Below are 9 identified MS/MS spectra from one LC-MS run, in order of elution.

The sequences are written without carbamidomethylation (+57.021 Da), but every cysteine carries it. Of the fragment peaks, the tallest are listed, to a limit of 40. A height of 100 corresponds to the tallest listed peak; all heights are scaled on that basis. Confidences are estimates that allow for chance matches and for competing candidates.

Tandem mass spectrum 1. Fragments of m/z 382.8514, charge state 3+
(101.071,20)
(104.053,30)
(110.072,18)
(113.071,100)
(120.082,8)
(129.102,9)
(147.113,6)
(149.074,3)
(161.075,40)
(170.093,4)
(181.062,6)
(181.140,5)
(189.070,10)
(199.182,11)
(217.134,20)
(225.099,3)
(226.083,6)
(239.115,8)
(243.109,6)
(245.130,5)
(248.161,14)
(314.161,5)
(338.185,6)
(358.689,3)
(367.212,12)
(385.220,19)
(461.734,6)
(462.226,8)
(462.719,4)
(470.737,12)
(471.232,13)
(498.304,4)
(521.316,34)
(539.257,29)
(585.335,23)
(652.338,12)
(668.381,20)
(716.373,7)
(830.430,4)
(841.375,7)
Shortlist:
* GMQNMSIHTK, 0.99
PTMs: none; Calculated mass: 1145.5321 Da; Protein match: Keratin, type II cytoskeletal 8 (KRT8, P05787); Protein positions: 405-414; Measured neutral mass: 1145.532 Da; Order not fixed by the main ion series: G1-M2
Identified fragments: y_1 +K (147.113) | y_2 +T (248.161) | y_3 +H (385.220) | y_4 +I (498.304) | y_5 +S (585.335) | y_6 +M (716.373) | y_6++ (358.689) | y_7 +N (830.430) | b_2 +GM (189.070) | y_1-H2O (129.102) | y_3-H2O (367.212) | y_8-H2O++ (470.737) | y_8-NH3++ (471.232) | a_2 (161.075) | int. SIH (338.185) | immonium Q (101.071) | immonium M (104.053) | immonium H (110.072)

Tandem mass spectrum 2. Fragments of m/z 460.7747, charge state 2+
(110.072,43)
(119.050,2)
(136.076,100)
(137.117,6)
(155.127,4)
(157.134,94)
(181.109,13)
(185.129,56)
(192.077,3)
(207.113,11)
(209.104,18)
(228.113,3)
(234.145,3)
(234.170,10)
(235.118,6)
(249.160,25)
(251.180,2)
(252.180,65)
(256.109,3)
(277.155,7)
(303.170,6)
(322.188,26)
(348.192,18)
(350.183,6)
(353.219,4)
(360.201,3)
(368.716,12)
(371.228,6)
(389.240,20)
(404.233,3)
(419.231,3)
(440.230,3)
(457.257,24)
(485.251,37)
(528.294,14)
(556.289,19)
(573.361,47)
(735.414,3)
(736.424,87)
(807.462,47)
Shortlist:
* LAYIAHPK[+8.0142], 0.99
PTMs: a heavy SILAC label on K8; Calculated mass: 919.5371 Da; Protein match: Large ribosomal subunit protein eL29 (RPL29, P47914); Protein positions: 96-103; Measured neutral mass: 919.535 Da; Order not fixed by the main ion series: I4-A5
Identified fragments: y_1 +K[+8.0142] (155.127) | y_2 +P (252.180) | y_3 +H (389.240) | y_5 +IA (573.361) | y_6 +Y (736.424) | y_6++ (368.716) | y_7 +A (807.462) | y_7++ (404.233) | b_2 +LA (185.129) | b_3 +Y (348.192) | y_1-H2O (137.117) | y_2-H2O (234.170) | y_3-H2O (371.228) | y_6-NH3++ (360.201) | a_2 (157.134) | int. AH-CO (181.109) | int. AH (209.104) | int. HP (235.118) | int. YI-CO (249.160) | int. YI (277.155) | int. IAH (322.188) | int. AYIA (419.231) | int. YIAH (485.251) | immonium H (110.072) | immonium Y (136.076)

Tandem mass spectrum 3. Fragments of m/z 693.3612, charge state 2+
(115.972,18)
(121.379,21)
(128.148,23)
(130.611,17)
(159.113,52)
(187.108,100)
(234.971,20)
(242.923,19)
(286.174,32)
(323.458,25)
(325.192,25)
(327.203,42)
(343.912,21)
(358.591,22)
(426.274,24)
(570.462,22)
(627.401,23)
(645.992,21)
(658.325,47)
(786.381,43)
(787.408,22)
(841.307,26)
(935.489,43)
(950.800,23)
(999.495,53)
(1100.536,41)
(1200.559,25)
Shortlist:
* SVVTGGVQSVM[+15.9949]GSR[+6.0201], 0.90
PTMs: oxidation on M11 and a heavy SILAC label on R14; Calculated mass: 1384.7076 Da; Protein match: Perilipin-3 (PLIN3, O60664); Protein positions: 167-180; Measured neutral mass: 1384.708 Da; Order not fixed by the main ion series: S1-V2, G5-V7, S9-M11, G12-R14
Identified fragments: y_3 +GSR[+6.0201] (325.192) | y_6 +SVM[+15.9949] (658.325) | y_7 +Q (786.381) | y_10 +GGV (999.495) | y_11 +T (1100.536) | b_2 +SV (187.108) | b_3 +V (286.174) | y_10-CH4SO (935.489) | a_2 (159.113)

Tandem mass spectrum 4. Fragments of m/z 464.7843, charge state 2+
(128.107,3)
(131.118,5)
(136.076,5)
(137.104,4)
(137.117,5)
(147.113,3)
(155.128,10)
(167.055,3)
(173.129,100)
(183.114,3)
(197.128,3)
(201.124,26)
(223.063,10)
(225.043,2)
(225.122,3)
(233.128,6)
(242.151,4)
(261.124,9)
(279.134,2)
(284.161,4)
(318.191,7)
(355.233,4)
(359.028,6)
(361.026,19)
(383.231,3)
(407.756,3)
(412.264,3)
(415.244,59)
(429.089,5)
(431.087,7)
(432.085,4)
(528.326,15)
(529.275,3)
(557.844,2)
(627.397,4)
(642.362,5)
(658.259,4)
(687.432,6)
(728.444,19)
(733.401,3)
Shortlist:
* SLTVIPYK[+8.0142], 0.99
PTMs: a heavy SILAC label on K8; Calculated mass: 927.5521 Da; Protein match: Nucleolar protein 11 (NOL11, Q9H8H0); Protein positions: 325-332; Measured neutral mass: 927.554 Da; Order not fixed by the main ion series: S1-L2
Identified fragments: y_1 +K[+8.0142] (155.128) | y_2 +Y (318.191) | y_3 +P (415.244) | y_4 +I (528.326) | y_5 +V (627.397) | y_6 +T (728.444) | b_2 +SL (201.124) | y_1-H2O (137.117) | y_7-H2O++ (412.264) | b_2-H2O (183.114) | b_3-H2O (284.161) | b_4-H2O (383.231) | a_2 (173.129) | int. PY-CO (233.128) | int. PY (261.124) | immonium Y (136.076)

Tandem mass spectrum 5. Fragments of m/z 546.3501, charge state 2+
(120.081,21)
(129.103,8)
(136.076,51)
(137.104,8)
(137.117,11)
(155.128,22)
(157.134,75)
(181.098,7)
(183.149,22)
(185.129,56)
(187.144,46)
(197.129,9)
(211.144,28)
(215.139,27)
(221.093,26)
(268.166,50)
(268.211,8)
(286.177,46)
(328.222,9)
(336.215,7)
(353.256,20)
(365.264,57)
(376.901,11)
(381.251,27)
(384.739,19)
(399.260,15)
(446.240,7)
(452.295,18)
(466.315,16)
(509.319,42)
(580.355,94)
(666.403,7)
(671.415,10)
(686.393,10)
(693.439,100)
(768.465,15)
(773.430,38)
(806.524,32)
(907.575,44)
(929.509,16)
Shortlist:
* ALTLIAGSPLK[+8.0142], 0.99
PTMs: a heavy SILAC label on K11; Calculated mass: 1090.6841 Da; Protein match: Cullin-associated NEDD8-dissociated protein 1 (CAND1, Q86VP6); Protein positions: 631-641; Measured neutral mass: 1090.686 Da; Order not fixed by the main ion series: A1-L2
Identified fragments: y_1 +K[+8.0142] (155.128) | y_2 +L (268.211) | y_3 +P (365.264) | y_4 +S (452.295) | y_5 +G (509.319) | y_6 +A (580.355) | y_7 +I (693.439) | y_8 +L (806.524) | y_9 +T (907.575) | b_2 +AL (185.129) | b_3 +T (286.177) | b_4 +L (399.260) | y_1-H2O (137.117) | b_3-H2O (268.166) | b_4-H2O (381.251) | a_2 (157.134) | int. PL-CO (183.149) | int. LT-CO (187.144) | int. LT-H2O (197.129) | int. PL (211.144) | int. LT (215.139) | int. LTL (328.222)

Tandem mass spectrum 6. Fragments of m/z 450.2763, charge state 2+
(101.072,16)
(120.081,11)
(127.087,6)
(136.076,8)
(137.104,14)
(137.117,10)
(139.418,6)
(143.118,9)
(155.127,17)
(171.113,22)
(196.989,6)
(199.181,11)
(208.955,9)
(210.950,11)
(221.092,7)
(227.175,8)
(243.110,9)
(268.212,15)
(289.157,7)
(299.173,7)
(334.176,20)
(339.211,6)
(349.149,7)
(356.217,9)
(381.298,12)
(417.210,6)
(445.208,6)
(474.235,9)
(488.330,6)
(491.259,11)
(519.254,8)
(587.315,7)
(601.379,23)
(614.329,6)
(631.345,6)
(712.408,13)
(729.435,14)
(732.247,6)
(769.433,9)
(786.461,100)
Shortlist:
* IGQGYLIK[+8.0142], 0.99
PTMs: a heavy SILAC label on K8; Calculated mass: 898.5368 Da; Protein match: Large ribosomal subunit protein uL3 (RPL3, P39023); Protein positions: 287-294; Measured neutral mass: 898.538 Da; Order not fixed by the main ion series: G4-Y5
Identified fragments: y_1 +K[+8.0142] (155.127) | y_2 +I (268.212) | y_3 +L (381.298) | y_5 +GY (601.379) | y_6 +Q (729.435) | y_7 +G (786.461) | b_2 +IG (171.113) | b_3 +Q (299.173) | b_5 +GY (519.254) | y_1-H2O (137.117) | y_6-NH3 (712.408) | y_7-NH3 (769.433) | b_6-H2O (614.329) | a_2 (143.118) | a_5 (491.259) | int. LI-CO (199.181) | int. GY (221.092) | int. LI (227.175) | int. GQG (243.110) | int. GYL (334.176) | int. QGY (349.149) | immonium Q (101.072) | immonium Y (136.076)

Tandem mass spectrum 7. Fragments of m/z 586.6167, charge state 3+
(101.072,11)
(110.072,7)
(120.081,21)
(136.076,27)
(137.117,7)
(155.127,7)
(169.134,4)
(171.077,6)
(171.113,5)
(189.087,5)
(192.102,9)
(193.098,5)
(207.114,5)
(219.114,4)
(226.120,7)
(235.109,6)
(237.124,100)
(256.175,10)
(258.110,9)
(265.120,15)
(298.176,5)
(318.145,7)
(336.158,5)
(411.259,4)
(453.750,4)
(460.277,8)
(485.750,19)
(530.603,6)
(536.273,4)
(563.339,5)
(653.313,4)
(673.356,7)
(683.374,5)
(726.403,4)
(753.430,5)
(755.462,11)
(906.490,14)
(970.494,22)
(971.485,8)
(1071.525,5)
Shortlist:
* TYSTSFTPM[+15.9949]YHAVTK[+8.0142], 0.99
PTMs: oxidation on M9 and a heavy SILAC label on K15; Calculated mass: 1756.8222 Da; Protein match: Glutathione reductase, mitochondrial (GSR, P00390); Protein positions: 442-456; Measured neutral mass: 1756.828 Da; Order not fixed by the main ion series: T1-Y2, S3-F6, P8-M9, H11-V13
Identified fragments: y_1 +K[+8.0142] (155.127) | y_2 +T (256.175) | y_5 +HAV (563.339) | y_6 +Y (726.403) | y_8 +PM[+15.9949] (970.494) | y_8++ (485.750) | y_9++ +T (536.273) | b_2 +TY (265.120) | y_1-H2O (137.117) | y_8-CH4SO (906.490) | y_8-CH4SO++ (453.750) | a_2 (237.124) | int. ST-H2O (171.077) | int. AV (171.113) | int. ST (189.087) | int. SF-CO (207.114) | int. SF (235.109) | int. TSF-H2O (318.145) | int. TSF (336.158) | immonium H (110.072) | immonium F (120.081) | immonium Y (136.076)

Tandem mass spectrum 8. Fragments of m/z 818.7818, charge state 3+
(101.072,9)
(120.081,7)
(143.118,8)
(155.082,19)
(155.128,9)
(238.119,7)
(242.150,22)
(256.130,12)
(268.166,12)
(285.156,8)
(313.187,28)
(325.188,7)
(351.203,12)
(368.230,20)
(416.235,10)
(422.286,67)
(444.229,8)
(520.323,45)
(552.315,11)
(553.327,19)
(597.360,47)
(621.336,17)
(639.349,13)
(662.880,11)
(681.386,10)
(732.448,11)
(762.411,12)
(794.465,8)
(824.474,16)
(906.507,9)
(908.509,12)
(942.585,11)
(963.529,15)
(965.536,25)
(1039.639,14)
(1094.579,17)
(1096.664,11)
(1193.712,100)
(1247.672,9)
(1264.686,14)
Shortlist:
* GPTVGGGLPGIGVQGLEGNLQMPGIK[+8.0142], 0.99
PTMs: a heavy SILAC label on K26; Calculated mass: 2453.3192 Da; Protein match: Neuroblast differentiation-associated protein AHNAK (AHNAK, Q09666); Protein positions: 5473-5498; Measured neutral mass: 2453.324 Da; Order not fixed by the main ion series: G1-P2, V4-L8, P9-I11, V13-Q14, P23-I25
Identified fragments: y_1 +K[+8.0142] (155.128) | y_4 +PGI (422.286) | y_5 +M (553.327) | y_6 +Q (681.386) | y_7 +L (794.465) | y_8 +N (908.509) | y_9 +G (965.536) | y_10 +E (1094.579) | y_12 +GL (1264.686) | b_2 +GP (155.082) | b_3 +T (256.130) | b_8 (639.349) | b_11 +PGI (906.507) | b_12 +G (963.529) | b_15 +VQG (1247.672) | b_3-H2O (238.119) | b_8-H2O (621.336) | int. GLP (268.166) | int. GVQ (285.156) | int. GGLP (325.188) | int. PGIGVQ (552.315) | immonium Q (101.072)

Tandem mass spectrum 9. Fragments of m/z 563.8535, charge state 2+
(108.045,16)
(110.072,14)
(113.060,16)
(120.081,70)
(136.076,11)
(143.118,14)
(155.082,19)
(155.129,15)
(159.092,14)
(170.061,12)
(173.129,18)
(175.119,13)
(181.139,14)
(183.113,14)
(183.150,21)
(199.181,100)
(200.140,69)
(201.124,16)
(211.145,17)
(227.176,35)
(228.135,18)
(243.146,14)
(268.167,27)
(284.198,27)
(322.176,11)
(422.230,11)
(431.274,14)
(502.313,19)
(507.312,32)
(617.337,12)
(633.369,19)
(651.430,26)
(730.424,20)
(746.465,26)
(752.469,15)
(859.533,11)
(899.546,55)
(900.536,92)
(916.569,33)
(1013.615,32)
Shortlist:
* ILGLLDAYLK[+8.0142], 0.99
PTMs: a heavy SILAC label on K10; Calculated mass: 1125.6889 Da; Protein match: Elongation factor 1-gamma (EEF1G, P26641); Protein positions: 138-147; Measured neutral mass: 1125.692 Da; Order not fixed by the main ion series: Y8-L9
Identified fragments: y_1 +K[+8.0142] (155.129) | y_3 +YL (431.274) | y_4 +A (502.313) | y_5 +D (617.337) | y_6 +L (730.424) | y_8 +GL (900.536) | y_9 +L (1013.615) | y_9++ (507.312) | b_2 +IL (227.176) | b_3 +G (284.198) | a_2 (199.181) | immonium Y (136.076)

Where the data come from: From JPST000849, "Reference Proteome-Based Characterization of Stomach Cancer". This sample is of Homo sapiens origin. Quantitative proteomic characterization of stomach (gastric) cancer cell lines using a SILAC-labelled reference proteome as an internal standard. Several gastric cancer cell lines (SNU-1, SNU-5, SNU-16, MKN-45, MKN-74) were analysed with replicates and peptide fractionation. The sample: strain: MKN-45; material: cells; health: stomach cancer; fraction: fraction 7. Cleavage enzyme: trypsin. Peptides were fragmented with HCD and the spectra were recorded on Q Exactive.